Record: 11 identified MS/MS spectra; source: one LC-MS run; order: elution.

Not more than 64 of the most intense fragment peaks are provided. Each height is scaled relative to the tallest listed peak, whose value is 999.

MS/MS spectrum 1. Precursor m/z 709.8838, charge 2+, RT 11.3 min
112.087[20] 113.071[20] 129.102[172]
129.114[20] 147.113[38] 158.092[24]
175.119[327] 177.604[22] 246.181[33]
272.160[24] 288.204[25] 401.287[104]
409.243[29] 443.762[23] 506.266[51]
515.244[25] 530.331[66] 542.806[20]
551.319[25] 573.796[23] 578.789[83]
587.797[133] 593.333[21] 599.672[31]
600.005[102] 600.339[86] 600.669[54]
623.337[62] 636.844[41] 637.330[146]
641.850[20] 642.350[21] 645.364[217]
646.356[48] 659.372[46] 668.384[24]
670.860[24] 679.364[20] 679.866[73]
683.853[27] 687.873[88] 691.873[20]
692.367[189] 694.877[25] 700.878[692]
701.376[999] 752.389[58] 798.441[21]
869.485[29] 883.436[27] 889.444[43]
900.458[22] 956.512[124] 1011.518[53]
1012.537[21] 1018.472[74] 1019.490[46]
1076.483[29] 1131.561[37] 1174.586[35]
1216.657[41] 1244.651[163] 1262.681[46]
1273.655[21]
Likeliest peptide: ESTKSAREELLR
Probability correct: 99%
Alternatives: none
Species: Akkermansia muciniphila
Marked peaks: 175.119 is y1, 288.204 is y2, 401.287 is y3, 530.331 is y4, 659.372 is y5, 443.762 is y7^2, 551.319 is y9^2, 645.364 is y11^2, 889.444 is b8, 1018.472 is b9, 1131.561 is b10, 1244.651 is b11, 158.092 is y1-NH3, 642.350 is y5-NH3, 798.441 is y6-NH3, 869.485 is y7-NH3, 956.512 is y8-NH3, 542.806 is y9-NH3^2, 593.333 is y10-NH3^2, 636.844 is y11-NH3^2, 515.244 is b5-H2O, 1216.657 is a11, 700.878 is prec-H2O^2, 701.376 is prec-NH3^2, 112.087 is imm R-NH3, 129.114 is imm R

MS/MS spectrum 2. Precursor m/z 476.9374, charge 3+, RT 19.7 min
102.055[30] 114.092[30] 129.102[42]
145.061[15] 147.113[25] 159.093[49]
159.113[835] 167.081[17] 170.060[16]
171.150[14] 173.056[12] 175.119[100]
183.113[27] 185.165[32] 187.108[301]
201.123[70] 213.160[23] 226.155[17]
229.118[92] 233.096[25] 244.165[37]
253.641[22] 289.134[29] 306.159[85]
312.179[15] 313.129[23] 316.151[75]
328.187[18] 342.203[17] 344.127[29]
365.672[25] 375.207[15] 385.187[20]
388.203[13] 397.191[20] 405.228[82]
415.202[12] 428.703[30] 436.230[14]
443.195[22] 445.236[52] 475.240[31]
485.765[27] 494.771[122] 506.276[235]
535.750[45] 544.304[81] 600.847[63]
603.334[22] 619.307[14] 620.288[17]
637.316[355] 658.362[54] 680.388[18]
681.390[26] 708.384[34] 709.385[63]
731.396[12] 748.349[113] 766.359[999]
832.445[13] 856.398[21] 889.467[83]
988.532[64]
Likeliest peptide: LDLVVGTQKYHR
Probability correct: 99%
Alternatives: none
Species: Akkermansia muciniphila
Marked peaks: 175.119 is y1, 312.179 is y2, 475.240 is y3, 603.334 is y4, 731.396 is y5, 832.445 is y6, 889.467 is y7, 445.236 is y7^2, 988.532 is y8, 494.771 is y8^2, 544.304 is y9^2, 600.847 is y10^2, 658.362 is y11^2, 229.118 is b2, 342.203 is b3, 436.230 is y7-H2O^2, 485.765 is y8-H2O^2, 201.123 is a2
Further peaks fit a co-eluting peptide: SVEMTVMR (2+, m/z 476.73): 187.108 is b2, 306.159 is y2, 316.151 is b3, 405.228 is y3, 506.276 is y4, 637.316 is y5, 766.359 is y6

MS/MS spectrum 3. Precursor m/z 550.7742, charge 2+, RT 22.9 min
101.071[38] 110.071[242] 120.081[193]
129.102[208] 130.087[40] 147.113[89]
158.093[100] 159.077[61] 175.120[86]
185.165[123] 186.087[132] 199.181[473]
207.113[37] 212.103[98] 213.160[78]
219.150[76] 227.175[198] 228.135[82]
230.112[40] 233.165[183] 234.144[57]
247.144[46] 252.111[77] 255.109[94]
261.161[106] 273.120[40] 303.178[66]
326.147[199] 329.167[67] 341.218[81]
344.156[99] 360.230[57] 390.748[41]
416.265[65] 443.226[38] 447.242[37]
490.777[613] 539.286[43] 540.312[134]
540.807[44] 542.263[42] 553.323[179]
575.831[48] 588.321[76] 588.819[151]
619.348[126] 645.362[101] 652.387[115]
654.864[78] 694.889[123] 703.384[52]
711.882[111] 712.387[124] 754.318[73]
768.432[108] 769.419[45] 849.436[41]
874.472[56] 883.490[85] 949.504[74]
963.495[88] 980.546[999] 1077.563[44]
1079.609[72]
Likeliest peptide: HNLMEELSK
Probability correct: 90%
Alternatives: none
Species: Akkermansia muciniphila
Marked peaks: 147.113 is y1, 234.144 is y2, 849.436 is y7, 963.495 is y8, 252.111 is b2, 754.318 is b6, 129.102 is y1-H2O, 130.087 is y1-NH3, 542.263 is prec-NH3^2, 110.071 is imm H
Further peaks fit a co-eluting peptide: LLNASAVPCKVHLGAR (3+, m/z 550.32): 175.120 is y1, 227.175 is b2, 303.178 is y3, 341.218 is b3, 416.265 is y4, 553.323 is y5, 652.387 is y6, 883.490 is y8, 980.546 is y9, 1079.609 is y10

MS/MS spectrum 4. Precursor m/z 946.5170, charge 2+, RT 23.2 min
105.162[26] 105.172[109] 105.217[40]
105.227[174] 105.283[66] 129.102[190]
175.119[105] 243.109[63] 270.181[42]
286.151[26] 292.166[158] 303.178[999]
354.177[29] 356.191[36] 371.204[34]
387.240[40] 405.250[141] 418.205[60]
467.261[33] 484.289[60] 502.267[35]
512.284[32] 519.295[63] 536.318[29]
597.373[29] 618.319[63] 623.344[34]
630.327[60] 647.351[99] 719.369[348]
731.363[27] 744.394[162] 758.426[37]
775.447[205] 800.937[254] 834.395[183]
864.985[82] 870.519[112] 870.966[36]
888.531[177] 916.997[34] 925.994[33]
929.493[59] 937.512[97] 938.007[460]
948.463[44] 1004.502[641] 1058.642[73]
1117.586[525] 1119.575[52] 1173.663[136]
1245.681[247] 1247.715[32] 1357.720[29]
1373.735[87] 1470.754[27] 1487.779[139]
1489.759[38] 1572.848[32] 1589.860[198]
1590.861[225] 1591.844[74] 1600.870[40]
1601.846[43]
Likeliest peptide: YKINQKLGLDTSLDQR
Probability correct: 99%
Alternatives: none
Species: Akkermansia muciniphila
Marked peaks: 175.119 is y1, 303.178 is y2, 418.205 is y3, 618.319 is y5, 719.369 is y6, 834.395 is y7, 1004.502 is y9, 1117.586 is y10, 1245.681 is y11, 623.344 is y11^2, 1373.735 is y12, 1487.779 is y13, 744.394 is y13^2, 1600.870 is y14, 800.937 is y14^2, 864.985 is y15^2, 292.166 is b2, 405.250 is b3, 519.295 is b4, 647.351 is b5, 775.447 is b6, 888.531 is b7, 1058.642 is b9, 1173.663 is b10, 1589.860 is b14, 286.151 is y2-NH3, 1470.754 is y13-NH3, 387.240 is b3-H2O, 502.267 is b4-NH3, 630.327 is b5-NH3, 758.426 is b6-NH3, 870.519 is b7-H2O, 937.512 is prec-H2O^2, 938.007 is prec-NH3^2, 243.109 is int(NQ), 356.191 is int(INQ), 371.204 is int(NQK), 484.289 is int(KINQ), 1590.861 is b14 13C

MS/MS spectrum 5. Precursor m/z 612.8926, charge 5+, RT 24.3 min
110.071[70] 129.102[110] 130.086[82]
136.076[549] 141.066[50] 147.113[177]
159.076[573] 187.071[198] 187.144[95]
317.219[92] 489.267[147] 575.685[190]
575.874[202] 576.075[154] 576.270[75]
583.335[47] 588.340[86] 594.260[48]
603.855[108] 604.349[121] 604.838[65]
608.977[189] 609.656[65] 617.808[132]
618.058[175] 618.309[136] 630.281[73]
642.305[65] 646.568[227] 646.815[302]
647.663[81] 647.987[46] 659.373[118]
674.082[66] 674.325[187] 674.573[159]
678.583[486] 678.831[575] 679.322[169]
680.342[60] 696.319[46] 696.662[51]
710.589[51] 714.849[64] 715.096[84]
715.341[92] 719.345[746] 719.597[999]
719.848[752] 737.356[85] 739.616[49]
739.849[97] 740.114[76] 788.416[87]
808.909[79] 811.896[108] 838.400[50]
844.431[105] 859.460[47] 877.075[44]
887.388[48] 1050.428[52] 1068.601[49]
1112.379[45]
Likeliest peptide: DAYQDSRDAVDHAADRTADKAEAVGDAVK
Probability correct: 90%
Alternatives: none
Species: Akkermansia muciniphila
Marked peaks: 147.113 is y1, 317.219 is y3, 489.267 is y5, 588.340 is y6, 659.373 is y7, 788.416 is y8, 859.460 is y9, 808.909 is y16^2, 844.431 is y17^2, 608.977 is y18^3, 680.342 is y20^3, 187.071 is b2, 877.075 is b25^3, 129.102 is y1-H2O, 130.086 is y1-NH3, 159.076 is a2, 110.071 is imm H, 136.076 is imm Y

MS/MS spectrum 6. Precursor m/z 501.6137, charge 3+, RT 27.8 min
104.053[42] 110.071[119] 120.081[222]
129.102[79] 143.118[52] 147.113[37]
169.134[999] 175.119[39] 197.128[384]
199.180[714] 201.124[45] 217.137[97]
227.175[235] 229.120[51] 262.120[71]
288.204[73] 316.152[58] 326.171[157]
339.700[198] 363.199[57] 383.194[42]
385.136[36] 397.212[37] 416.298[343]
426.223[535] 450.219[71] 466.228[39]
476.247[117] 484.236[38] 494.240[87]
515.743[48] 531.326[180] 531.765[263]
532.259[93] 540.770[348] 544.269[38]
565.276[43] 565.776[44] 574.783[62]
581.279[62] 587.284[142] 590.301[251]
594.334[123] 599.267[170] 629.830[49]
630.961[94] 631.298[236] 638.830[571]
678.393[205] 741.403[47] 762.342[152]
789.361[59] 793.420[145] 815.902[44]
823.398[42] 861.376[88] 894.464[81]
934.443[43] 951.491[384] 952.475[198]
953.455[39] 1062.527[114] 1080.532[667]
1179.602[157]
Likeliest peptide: ILPVEGTDFDLRK
Probability correct: 99%
Alternatives: none
Species: Akkermansia muciniphila
Marked peaks: 147.113 is y1, 416.298 is y3, 531.326 is y4, 678.393 is y5, 339.700 is y5^2, 793.420 is y6, 397.212 is y6^2, 894.464 is y7, 951.491 is y8, 476.247 is y8^2, 1080.532 is y9, 540.770 is y9^2, 1179.602 is y10, 590.301 is y10^2, 638.830 is y11^2, 426.223 is y11^3, 227.175 is b2, 129.102 is y1-H2O, 1062.527 is y9-H2O, 531.765 is y9-H2O^2, 532.259 is y9-NH3^2, 629.830 is y11-H2O^2, 199.180 is a2, 169.134 is int(PV-CO), 197.128 is int(PV), 201.124 is int(VE-CO), 229.120 is int(VE), 326.171 is int(PVE), 383.194 is int(PVEG), 599.267 is int(PVEGTD), 120.081 is imm F
Further peaks fit a co-eluting peptide: LMEIERFSHVMHMTSR (4+, m/z 501.75): 175.119 is y1, 363.199 is y3, 494.240 is y4, 631.298 is y5, 762.342 is y6

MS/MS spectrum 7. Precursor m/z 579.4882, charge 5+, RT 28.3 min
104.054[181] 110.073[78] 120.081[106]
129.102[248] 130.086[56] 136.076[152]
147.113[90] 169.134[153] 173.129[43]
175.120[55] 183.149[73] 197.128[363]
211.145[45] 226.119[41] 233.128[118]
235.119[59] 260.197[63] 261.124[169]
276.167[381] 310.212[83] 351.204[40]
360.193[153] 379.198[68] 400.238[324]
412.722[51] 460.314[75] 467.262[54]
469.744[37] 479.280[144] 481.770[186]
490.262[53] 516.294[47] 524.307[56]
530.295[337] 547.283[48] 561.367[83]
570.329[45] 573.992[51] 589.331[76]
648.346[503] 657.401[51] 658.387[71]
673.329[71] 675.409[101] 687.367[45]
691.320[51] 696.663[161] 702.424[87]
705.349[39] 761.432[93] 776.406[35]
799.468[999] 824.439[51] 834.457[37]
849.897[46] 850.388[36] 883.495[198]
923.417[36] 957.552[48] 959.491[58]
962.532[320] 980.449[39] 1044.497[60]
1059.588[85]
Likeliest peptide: KNFPADHKWNKLDFACGDMNTSIIK
Probability correct: 90%
Alternatives: none
Species: Akkermansia muciniphila
Marked peaks: 147.113 is y1, 260.197 is y2, 460.314 is y4, 561.367 is y5, 675.409 is y6, 673.329 is b6, 469.744 is b8^2, 1044.497 is b18^2, 696.663 is b18^3, 129.102 is y1-H2O, 130.086 is y1-NH3, 657.401 is y6-H2O, 658.387 is y6-NH3, 226.119 is b2-NH3, 104.054 is imm M, 110.073 is imm H, 120.081 is imm F

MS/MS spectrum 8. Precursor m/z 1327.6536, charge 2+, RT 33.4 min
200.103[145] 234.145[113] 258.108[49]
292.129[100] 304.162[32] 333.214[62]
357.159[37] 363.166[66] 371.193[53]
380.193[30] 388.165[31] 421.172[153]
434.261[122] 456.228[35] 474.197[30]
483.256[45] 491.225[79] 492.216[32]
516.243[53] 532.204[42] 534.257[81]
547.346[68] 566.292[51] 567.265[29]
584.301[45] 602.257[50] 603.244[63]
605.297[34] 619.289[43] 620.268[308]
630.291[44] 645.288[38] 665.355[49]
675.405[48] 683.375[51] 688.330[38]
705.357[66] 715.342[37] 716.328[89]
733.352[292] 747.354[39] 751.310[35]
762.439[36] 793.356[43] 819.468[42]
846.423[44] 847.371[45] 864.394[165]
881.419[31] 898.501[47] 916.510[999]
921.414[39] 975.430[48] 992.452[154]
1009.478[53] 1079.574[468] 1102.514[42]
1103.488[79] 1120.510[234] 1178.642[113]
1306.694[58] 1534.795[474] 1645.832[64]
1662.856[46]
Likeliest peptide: AQYQEIMQQPMQVYPGSQLTVSK
Probability correct: 99%
Alternatives: none
Species: Akkermansia muciniphila
Marked peaks: 234.145 is y2, 333.214 is y3, 434.261 is y4, 547.346 is y5, 675.405 is y6, 762.439 is y7, 916.510 is y9, 1079.574 is y10, 1178.642 is y11, 1306.694 is y12, 1534.795 is y14, 1662.856 is y15, 200.103 is b2, 363.166 is b3, 491.225 is b4, 620.268 is b5, 733.352 is b6, 864.394 is b7, 992.452 is b8, 1120.510 is b9, 898.501 is y9-H2O, 1645.832 is y15-NH3, 474.197 is b4-NH3, 602.257 is b5-H2O, 603.244 is b5-NH3, 715.342 is b6-H2O, 716.328 is b6-NH3, 847.371 is b7-NH3, 975.430 is b8-NH3, 1103.488 is b9-NH3, 705.357 is a6, 258.108 is int(QE), 292.129 is int(QY), 357.159 is int(QPM), 371.193 is int(QEI), 388.165 is int(MQQ), 421.172 is int(YQE), 456.228 is int(PMQV), 483.256 is int(PGSQL), 534.257 is int(YQEI), 584.301 is int(PGSQLT), 619.289 is int(PMQVY)

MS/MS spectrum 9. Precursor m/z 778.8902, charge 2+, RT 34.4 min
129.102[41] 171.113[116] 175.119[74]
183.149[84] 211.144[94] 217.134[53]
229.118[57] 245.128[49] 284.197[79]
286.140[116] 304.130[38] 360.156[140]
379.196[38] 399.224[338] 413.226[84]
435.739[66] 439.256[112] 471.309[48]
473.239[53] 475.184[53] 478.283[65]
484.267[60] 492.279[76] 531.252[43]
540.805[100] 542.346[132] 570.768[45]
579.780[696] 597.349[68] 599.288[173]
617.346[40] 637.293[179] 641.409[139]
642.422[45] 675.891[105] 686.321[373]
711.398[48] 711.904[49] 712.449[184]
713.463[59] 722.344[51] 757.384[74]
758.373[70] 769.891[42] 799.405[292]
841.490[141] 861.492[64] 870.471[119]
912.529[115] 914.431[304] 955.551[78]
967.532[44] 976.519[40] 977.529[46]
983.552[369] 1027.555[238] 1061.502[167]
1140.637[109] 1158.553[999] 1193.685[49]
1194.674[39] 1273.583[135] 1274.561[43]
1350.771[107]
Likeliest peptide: LGLDPFDLSGETHR
Probability correct: 99%
Alternatives: none
Species: Akkermansia muciniphila
Marked peaks: 175.119 is y1, 413.226 is y3, 599.288 is y5, 686.321 is y6, 799.405 is y7, 914.431 is y8, 1061.502 is y9, 531.252 is y9^2, 1158.553 is y10, 579.780 is y10^2, 1273.583 is y11, 637.293 is y11^2, 722.344 is y13^2, 171.113 is b2, 284.197 is b3, 399.224 is b4, 758.373 is b7, 217.134 is int(PF-CO), 229.118 is int(LD), 245.128 is int(PF), 286.140 is int(GLD), 360.156 is int(DPF), 473.239 is int(LDPF), 475.184 is int(DPFD)
Further peaks fit a co-eluting peptide: KREVEDLLPLLDAEAVAARPK (3+, m/z 778.45): 641.409 is y6, 712.449 is y7, 757.384 is b6, 841.490 is y8, 870.471 is b7, 912.529 is y9, 983.552 is b8, 1027.555 is y10, 1140.637 is y11, 1193.685 is b10, 1350.771 is y13

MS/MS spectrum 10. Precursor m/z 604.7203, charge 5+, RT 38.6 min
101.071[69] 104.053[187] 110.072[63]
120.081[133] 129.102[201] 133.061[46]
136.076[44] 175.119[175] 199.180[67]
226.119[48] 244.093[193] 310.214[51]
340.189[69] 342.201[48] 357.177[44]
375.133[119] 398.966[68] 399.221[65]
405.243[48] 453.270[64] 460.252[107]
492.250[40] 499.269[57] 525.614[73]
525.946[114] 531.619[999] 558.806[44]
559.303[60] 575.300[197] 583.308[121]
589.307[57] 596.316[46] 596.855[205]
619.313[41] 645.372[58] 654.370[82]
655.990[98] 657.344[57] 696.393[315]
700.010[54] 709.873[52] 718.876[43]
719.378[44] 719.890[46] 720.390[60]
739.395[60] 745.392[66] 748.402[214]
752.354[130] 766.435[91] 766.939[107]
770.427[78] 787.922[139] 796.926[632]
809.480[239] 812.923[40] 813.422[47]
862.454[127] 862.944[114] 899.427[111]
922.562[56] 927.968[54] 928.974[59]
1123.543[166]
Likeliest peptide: DKPELILLDQMMPGMDGHGVLRELRR
Probability correct: 90%
Alternatives: none
Species: Akkermansia muciniphila
Marked peaks: 175.119 is y1, 596.855 is y10^2, 654.370 is y11^2, 719.890 is y12^2, 748.402 is y13^2, 499.269 is y13^3, 796.926 is y14^2, 531.619 is y14^3, 862.454 is y15^2, 575.300 is y15^3, 927.968 is y16^2, 700.010 is y18^3, 583.308 is b5, 696.393 is b6, 809.480 is b7, 405.243 is b7^2, 922.562 is b8, 739.395 is y13-H2O^2, 787.922 is y14-H2O^2, 226.119 is b2-H2O, 340.189 is b6-NH3^2, 453.270 is b8-NH3^2, 244.093 is int(DQ), 342.201 is int(LLD), 357.177 is int(LDQ), 375.133 is int(DQM), 101.071 is imm Q, 104.053 is imm M, 110.072 is imm H, 720.390 is y12^2 13C

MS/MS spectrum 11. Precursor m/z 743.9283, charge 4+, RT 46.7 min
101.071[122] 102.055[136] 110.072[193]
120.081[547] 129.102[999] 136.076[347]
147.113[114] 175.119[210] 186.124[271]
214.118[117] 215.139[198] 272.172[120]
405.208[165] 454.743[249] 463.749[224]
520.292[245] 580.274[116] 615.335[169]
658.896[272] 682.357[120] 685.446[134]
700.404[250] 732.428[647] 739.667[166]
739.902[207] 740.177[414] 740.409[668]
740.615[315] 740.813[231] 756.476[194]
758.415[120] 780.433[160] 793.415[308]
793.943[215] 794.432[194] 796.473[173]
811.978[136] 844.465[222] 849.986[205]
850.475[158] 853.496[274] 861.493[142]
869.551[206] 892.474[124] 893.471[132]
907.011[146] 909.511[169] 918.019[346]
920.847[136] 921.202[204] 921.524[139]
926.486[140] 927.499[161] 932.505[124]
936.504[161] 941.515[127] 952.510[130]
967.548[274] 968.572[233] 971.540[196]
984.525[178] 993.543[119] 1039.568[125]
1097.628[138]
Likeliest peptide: MTRHTISVLVENKFGVLARIAGLFSGR
Probability correct: 90%
Alternatives: none
Species: Akkermansia muciniphila
Marked peaks: 175.119 is y1, 658.896 is y13^2, 732.428 is y14^2, 796.473 is y15^2, 853.496 is y16^2, 918.019 is y17^2, 967.548 is y18^2, 926.486 is b8, 463.749 is b8^2, 1039.568 is b9, 520.292 is b9^2, 909.511 is y17-NH3^2, 405.208 is b7-H2O^2, 454.743 is b8-H2O^2, 682.357 is b12-H2O^2, 739.667 is prec-NH3^4, 102.055 is imm E, 110.072 is imm H, 120.081 is imm F

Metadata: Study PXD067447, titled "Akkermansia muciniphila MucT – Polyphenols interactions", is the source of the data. Sample from Akkermansia muciniphila ATCC BAA-835. Proteolysis: trypsin. Peptides were fragmented with HCD and the spectra were recorded on Orbitrap Exploris 480.